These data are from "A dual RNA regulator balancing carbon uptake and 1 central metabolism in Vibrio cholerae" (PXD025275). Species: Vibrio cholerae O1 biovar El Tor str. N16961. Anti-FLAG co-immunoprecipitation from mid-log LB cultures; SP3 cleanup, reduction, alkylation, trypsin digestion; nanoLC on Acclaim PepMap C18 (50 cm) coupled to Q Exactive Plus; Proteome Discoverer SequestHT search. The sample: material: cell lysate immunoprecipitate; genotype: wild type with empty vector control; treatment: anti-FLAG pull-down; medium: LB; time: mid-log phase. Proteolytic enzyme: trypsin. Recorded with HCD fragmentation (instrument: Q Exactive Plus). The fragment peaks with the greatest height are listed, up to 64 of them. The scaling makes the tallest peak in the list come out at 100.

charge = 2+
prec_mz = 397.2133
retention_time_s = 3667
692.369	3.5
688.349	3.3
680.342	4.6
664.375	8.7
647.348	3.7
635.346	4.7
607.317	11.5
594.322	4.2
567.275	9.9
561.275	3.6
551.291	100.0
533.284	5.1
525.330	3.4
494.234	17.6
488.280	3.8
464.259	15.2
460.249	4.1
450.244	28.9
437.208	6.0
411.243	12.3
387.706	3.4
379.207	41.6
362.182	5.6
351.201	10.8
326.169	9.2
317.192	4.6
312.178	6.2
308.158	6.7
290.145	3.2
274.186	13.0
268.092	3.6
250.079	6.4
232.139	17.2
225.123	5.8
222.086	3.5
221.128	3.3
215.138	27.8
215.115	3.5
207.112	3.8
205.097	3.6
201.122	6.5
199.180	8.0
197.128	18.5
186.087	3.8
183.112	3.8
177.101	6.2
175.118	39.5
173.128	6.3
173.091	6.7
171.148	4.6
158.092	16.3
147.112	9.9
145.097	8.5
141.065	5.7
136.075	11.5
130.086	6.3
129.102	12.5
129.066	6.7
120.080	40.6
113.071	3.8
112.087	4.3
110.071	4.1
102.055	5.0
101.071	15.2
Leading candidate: TGFVDVR
Estimated probability: 90%
Chemical formula: C35H56N10O11
Error: -1.2 ppm
Bonds covered: 5 of 6
Protein: tRNA U34 carboxymethyltransferase (cmoB, Q9KSU3)
Annotated peaks: 175.118 is y1 | 274.186 is y2 | 488.280 is y4 | 635.346 is y5 | 692.369 is y6 | 158.092 is y1-NH3 | 141.065 is b2-H2O | 112.087 is immonium R-NH3 | 120.080 is immonium F
Another precursor seems to contribute: ELTAFGR/2 at m/z 397.21, with 232.139 is y2 | 379.207 is y3 | 450.244 is y4 | 551.291 is y5 | 664.375 is y6